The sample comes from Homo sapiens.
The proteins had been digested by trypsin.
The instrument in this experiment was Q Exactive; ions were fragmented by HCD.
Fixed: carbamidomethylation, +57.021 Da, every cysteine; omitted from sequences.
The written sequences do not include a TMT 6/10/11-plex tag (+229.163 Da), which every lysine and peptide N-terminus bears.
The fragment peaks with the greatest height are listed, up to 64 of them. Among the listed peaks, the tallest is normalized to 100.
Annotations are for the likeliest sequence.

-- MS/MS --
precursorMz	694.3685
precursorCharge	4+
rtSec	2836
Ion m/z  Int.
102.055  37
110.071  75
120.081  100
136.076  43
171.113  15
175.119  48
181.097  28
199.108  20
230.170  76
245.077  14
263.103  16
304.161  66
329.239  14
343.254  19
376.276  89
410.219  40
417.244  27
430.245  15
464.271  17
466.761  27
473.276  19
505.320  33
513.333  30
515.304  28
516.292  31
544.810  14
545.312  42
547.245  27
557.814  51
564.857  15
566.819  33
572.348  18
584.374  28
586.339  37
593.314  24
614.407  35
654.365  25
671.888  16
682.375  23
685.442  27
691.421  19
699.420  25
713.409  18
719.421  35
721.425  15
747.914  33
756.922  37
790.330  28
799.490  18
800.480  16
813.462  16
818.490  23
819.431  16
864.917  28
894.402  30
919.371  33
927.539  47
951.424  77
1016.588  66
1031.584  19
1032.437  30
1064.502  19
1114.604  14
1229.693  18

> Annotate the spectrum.
175.119,y1+
304.161,y2+
547.245,y5+
790.330,y7+
919.371,y8+
545.312,b3+
682.375,b4+
819.431,b5+
410.219,b5++
466.761,b6++
1031.584,b7+
516.292,b7++
566.819,b8++
1229.693,b9+
671.888,b10++
1114.604,b18++
557.814,b8-H2O++
713.409,b11-H2O++
756.922,b12-H2O++
813.462,b13-H2O++
102.055,imm. E
110.071,imm. H
230.170,whole tag

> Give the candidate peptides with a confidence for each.
1. SLDHHIVTPLTSLVIENEAGDER 0.99

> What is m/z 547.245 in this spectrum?
The peak at m/z 547.245 comes from y5+, that is, the last 5 residues (AGDER), charge 1+.